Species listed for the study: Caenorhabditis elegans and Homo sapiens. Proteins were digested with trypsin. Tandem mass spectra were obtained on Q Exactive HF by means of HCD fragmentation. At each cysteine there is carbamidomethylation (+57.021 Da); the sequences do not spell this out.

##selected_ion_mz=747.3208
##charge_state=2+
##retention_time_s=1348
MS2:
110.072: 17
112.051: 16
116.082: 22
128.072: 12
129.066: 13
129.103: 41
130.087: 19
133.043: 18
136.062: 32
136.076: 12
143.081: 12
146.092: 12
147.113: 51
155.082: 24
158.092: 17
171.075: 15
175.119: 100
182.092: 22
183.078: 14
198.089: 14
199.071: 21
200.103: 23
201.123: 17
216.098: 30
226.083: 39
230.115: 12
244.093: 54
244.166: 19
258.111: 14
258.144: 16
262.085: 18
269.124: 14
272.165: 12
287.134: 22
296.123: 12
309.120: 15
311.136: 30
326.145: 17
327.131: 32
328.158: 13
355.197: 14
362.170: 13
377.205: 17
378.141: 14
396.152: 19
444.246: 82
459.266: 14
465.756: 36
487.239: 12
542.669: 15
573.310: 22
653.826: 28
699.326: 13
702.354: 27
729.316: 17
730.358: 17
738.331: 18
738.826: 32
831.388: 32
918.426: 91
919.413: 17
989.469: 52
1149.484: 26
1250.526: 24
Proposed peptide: ENTCASEENGNIR
Certainty: 99%
Modifications: only the fixed ones
Theoretical neutral mass: 1492.6212 Da
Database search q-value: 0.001
Species: Caenorhabditis elegans
Neutral mass: 1492.627 Da
Annotated peaks:
y(1): 175.119
y(4): 459.266
y(5): 573.310
y(6): 702.354
y(7): 831.388
y(8): 918.426
y(9): 989.469
y(10): 1149.484
y(11): 1250.526
b(2): 244.093
y(1)-NH3: 158.092
b(2)-H2O: 226.083
b(3)-H2O: 327.131
a(2): 216.098
immonium C(cam): 133.043